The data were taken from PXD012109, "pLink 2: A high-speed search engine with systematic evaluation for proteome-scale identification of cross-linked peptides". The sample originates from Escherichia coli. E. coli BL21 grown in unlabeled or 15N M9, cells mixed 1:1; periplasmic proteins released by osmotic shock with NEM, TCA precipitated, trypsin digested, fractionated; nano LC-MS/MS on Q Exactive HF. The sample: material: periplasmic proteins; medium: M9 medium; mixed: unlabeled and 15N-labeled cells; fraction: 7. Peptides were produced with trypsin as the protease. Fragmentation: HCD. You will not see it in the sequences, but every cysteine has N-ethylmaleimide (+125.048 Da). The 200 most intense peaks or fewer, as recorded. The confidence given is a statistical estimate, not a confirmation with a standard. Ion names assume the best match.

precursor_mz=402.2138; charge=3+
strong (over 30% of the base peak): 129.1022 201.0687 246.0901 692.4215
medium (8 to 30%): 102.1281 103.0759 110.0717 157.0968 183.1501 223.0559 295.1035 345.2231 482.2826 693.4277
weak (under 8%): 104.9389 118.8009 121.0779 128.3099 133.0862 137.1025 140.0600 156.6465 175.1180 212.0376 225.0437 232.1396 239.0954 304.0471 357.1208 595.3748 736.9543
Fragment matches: y1 (175.1180) | y2 (232.1396) | y3 (345.2231) | y4 (482.2826) | y5 (595.3748) | y6 (692.4215) | b2 (157.0968) | a2 (129.1022) | internal CQ (357.1208) | imm H (110.0717) | y6 M+1 (693.4277)
Candidates, best first: {"GVCQPLHLGR": "99%"}
Formula: C52H85N17O14S; Explained intensity: 53%; Precursor neutral mass: 1203.620 Da; Order taken from the database: G1-V2, C3-Q4